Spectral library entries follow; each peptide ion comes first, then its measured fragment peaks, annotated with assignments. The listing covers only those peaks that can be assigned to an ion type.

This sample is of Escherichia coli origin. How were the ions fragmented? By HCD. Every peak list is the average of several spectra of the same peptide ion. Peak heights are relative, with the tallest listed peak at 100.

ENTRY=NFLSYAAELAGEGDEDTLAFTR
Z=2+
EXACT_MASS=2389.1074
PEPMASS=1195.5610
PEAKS
102.054; 13 (immonium E)
120.081; 37 (immonium F)
136.076; 38 (immonium Y)
158.092; 8 (y1-NH3)
175.120; 48 (y1)
201.087; 8 (internal AE)
201.123; 15 (internal LS)
223.107; 9 (internal SY-CO)
234.124; 89 (a2)
251.103; 13 (internal SY)
262.119; 79 (b2)
276.167; 11 (y2)
306.148; 7 (internal YAA)
322.141; 14 (internal SYA)
357.191; 13 (b3-H2O)
358.176; 17 (b3-NH3)
375.203; 51 (b3)
423.236; 17 (y3)
444.224; 23 (b4-H2O)
462.237; 13 (b4)
494.274; 23 (y4)
708.402; 100 (y6)
823.428; 12 (y7)
952.476; 44 (y8)
1124.528; 37 (y10)
1310.599; 60 (y12)
1381.625; 64 (y13)
1494.701; 37 (y14)
1495.725; 21 (y14 iso1)
1623.742; 30 (y15)
1694.786; 35 (y16)
1765.835; 21 (y17)
1928.894; 12 (y18)
Confidence: 0.99

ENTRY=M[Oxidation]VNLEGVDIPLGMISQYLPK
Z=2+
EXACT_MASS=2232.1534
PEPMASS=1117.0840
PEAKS
101.071; 8 (immonium Q)
102.055; 8 (immonium E)
129.102; 20 (y1-H2O)
130.086; 8 (y1-NH3)
136.076; 11 (immonium Y)
147.113; 18 (y1)
183.113; 18 (b2-CH4SO)
200.140; 21 (internal NL-CO)
201.124; 10 (internal IS)
214.119; 8 (internal VN)
215.139; 7 (internal LE-CO)
216.098; 28 (internal SQ)
219.116; 60 (a2)
226.155; 9 (y2-H2O)
228.134; 28 (internal NL)
243.134; 9 (internal LE)
244.166; 57 (y2)
247.111; 80 (b2)
268.166; 25 (internal PLG)
272.125; 9 (internal GVD)
297.156; 26 (b3-CH4SO)
329.183; 7 (internal ISQ)
357.178; 16 (internal NLE)
357.250; 11 (y3)
361.154; 100 (b3)
379.161; 20 (internal SQY)
401.167; 10 (internal EGVD)
410.241; 15 (b4-CH4SO)
414.199; 9 (internal NLEG)
446.244; 13 (a4)
474.238; 35 (b4)
520.313; 9 (y4)
596.297; 8 (b6-CH4SO)
599.324; 14 (internal PLGMIS)
603.283; 11 (b5)
735.405; 16 (y6)
1036.554; 8 (y9)
1246.688; 35 (y11)
Confidence: 0.99

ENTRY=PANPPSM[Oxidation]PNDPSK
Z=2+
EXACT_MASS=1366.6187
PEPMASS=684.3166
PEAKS
129.102; 29 (y1-H2O)
130.086; 11 (y1-NH3)
141.102; 51 (a2)
147.113; 26 (y1)
169.097; 100 (b2)
185.092; 10 (internal PS)
234.145; 20 (y2)
255.145; 8 (a3)
283.140; 86 (b3)
331.198; 71 (y3)
380.193; 11 (b4)
657.320; 41 (y6)
827.393; 9 (y8-CH4SO)
924.442; 26 (y9-CH4SO)
988.442; 24 (y9)
1021.494; 40 (y10-CH4SO)
1085.494; 39 (y10)
Confidence: 0.99

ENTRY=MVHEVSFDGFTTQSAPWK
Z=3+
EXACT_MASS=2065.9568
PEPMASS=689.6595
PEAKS
147.113; 34 (y1)
159.092; 14 (immonium W)
169.098; 7 (internal AP)
185.093; 14 (internal TT-H2O)
201.124; 18 (internal EV-CO)
203.103; 8 (internal TT)
203.121; 9 (a2)
207.113; 14 (y3-NH3^2)
212.104; 15 (internal TQ-H2O)
221.128; 26 (internal FT-CO)
229.118; 16 (internal EV)
230.114; 16 (internal TQ)
239.115; 15 (internal HE-CO)
249.124; 17 (internal FT)
256.144; 19 (internal PW-CO)
267.109; 17 (internal HE)
284.140; 41 (internal PW)
333.192; 20 (y2)
368.176; 27 (b3)
430.246; 100 (y3)
497.219; 31 (b4)
501.284; 21 (y4)
588.315; 36 (y5)
596.287; 26 (b5)
665.307; 10 (b6-H2O)
683.323; 19 (b6)
699.348; 23 (y6-NH3)
716.376; 21 (y6)
817.422; 38 (y7)
918.470; 33 (y8)
1002.441; 35 (b9)
1149.514; 12 (b10)
Confidence: 0.99

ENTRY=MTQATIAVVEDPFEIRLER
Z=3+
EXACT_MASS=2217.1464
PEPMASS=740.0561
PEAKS
175.120; 16 (y1)
205.100; 8 (a2)
343.144; 11 (b3-H2O)
530.302; 100 (y8^2)
701.868; 11 (y11^2)
751.406; 12 (y12^2)
786.923; 39 (y13^2)
843.470; 14 (y14^2)
893.987; 22 (y15^2)
929.510; 21 (y16^2)
993.532; 12 (y17^2)
1059.598; 14 (y8)
Confidence: 0.99

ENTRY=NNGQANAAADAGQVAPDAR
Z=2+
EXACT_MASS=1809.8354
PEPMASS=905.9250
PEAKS
175.118; 8 (y1)
212.065; 11 (b2-NH3)
229.093; 30 (b2)
246.155; 100 (y2)
269.088; 10 (b3-NH3)
286.112; 8 (b3)
397.151; 8 (b4-NH3)
414.173; 9 (b4)
458.236; 61 (y4)
468.183; 11 (b5-NH3)
485.209; 7 (b5)
529.274; 63 (y5)
582.225; 7 (b6-NH3)
599.254; 8 (b6)
628.340; 25 (y6)
653.263; 24 (b7-NH3)
724.298; 9 (b8-NH3)
756.395; 8 (y7)
813.419; 27 (y8)
884.456; 38 (y9)
999.479; 38 (y10)
1070.519; 63 (y11)
1141.567; 75 (y12)
1212.599; 46 (y13)
1326.638; 47 (y14)
1397.668; 49 (y15)
Confidence: 0.99